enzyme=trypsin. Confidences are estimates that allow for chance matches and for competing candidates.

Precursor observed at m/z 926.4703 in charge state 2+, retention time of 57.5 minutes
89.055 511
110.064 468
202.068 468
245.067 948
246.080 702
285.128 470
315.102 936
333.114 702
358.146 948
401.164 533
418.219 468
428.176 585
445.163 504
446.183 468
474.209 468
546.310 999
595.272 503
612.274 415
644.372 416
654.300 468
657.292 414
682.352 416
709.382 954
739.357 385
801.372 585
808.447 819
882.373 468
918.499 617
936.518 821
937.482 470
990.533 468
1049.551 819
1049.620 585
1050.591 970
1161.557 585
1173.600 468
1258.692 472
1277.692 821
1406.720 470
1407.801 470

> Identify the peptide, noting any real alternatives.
{"MNSIEDIIQVYNSVVK": "confident, 99%"}

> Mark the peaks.
246.080: b2
315.102: b3-18
333.114: b3
428.176: b4-18
546.310: y5
709.382: y6
808.447: y7
918.499: y8-18
936.518: y8
1049.620: y9
1277.692: y11
1406.720: y12